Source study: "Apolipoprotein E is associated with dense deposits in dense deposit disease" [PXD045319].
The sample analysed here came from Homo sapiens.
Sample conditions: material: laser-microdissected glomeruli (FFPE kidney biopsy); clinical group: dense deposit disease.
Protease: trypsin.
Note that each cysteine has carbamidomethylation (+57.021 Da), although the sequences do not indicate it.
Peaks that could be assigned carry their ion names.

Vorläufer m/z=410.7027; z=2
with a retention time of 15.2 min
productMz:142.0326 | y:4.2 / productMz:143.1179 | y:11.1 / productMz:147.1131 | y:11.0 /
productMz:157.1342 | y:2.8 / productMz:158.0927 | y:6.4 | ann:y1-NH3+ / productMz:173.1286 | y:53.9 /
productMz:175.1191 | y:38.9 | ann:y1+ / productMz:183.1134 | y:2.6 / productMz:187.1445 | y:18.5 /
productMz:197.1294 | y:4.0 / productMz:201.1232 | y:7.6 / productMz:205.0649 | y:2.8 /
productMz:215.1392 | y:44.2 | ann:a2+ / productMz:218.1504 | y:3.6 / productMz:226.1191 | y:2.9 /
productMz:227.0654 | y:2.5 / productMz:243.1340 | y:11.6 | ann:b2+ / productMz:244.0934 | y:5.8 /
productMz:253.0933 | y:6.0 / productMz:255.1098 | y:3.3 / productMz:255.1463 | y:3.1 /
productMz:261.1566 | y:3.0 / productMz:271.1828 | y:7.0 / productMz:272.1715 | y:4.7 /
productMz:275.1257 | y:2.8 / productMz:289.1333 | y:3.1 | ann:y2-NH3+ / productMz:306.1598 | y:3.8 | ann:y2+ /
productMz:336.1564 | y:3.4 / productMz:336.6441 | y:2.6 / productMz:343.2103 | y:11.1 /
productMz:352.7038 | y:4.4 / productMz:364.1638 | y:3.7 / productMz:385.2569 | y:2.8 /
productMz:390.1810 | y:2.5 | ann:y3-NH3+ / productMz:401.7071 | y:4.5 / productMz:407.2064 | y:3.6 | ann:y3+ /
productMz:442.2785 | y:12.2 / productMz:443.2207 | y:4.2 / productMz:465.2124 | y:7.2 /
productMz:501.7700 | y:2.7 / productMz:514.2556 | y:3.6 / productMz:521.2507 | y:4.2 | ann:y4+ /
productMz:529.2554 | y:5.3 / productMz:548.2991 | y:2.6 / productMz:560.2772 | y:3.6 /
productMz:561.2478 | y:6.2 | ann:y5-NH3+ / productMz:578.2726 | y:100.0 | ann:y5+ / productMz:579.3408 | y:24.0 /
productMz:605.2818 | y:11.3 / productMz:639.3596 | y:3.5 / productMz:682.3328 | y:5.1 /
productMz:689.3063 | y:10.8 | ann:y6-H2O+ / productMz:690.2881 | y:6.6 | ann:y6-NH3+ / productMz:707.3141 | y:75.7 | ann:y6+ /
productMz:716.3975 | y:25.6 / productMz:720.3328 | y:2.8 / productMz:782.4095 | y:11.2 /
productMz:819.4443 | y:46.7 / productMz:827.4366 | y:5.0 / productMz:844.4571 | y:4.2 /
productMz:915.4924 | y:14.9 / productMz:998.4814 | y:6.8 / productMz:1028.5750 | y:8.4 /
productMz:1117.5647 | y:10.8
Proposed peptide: LEGNTMR, probability 99%
Modified residues: none
Error: -0.0 ppm
Explained intensity: 43%
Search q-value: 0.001
Termini: one end was not made by the enzyme
Order taken from the database: none